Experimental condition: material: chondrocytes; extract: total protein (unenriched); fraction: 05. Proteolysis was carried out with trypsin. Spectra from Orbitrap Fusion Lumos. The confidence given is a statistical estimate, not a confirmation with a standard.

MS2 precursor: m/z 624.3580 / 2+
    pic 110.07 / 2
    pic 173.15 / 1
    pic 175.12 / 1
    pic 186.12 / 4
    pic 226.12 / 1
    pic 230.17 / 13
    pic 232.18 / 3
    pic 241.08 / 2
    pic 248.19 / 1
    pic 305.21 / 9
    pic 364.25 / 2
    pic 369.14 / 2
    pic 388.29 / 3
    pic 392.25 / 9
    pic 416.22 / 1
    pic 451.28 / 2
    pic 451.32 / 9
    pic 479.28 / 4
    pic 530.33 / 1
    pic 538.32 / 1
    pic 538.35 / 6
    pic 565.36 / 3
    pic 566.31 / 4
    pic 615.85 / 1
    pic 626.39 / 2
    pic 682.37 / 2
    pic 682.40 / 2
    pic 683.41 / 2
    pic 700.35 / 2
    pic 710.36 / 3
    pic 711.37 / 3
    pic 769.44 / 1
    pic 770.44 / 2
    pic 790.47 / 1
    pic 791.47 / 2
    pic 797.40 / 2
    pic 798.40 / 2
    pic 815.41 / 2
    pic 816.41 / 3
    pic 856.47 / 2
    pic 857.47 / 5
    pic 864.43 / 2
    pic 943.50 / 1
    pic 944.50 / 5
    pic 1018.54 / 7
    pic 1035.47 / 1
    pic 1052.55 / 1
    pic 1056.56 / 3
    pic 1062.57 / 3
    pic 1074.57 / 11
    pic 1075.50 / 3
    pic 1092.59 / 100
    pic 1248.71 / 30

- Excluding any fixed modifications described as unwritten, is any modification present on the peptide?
  Yes, the peptide carries a TMTpro tag on the N-terminus and a TMTpro tag on K7.

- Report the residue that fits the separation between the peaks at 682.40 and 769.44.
  Spacing 87.04 -> serine (S), residue mass 87.03.

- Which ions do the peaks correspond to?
  451.32 y1; 538.35 y2; 682.40 y4; 769.44 y5; 856.47 y6; 392.25 b1; 479.28 b2; 566.31 b3; 710.36 b5; 797.40 b6; 364.25 a1; 451.28 a2; 538.32 a3; 682.37 a5; 305.21 intact tag

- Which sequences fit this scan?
  #1 (+304.21)-SSSGSSK(+304.21) | 98%

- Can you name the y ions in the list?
  y1, y2, y4, y5 and y6.

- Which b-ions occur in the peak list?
  b1, b2, b3, b5 and b6.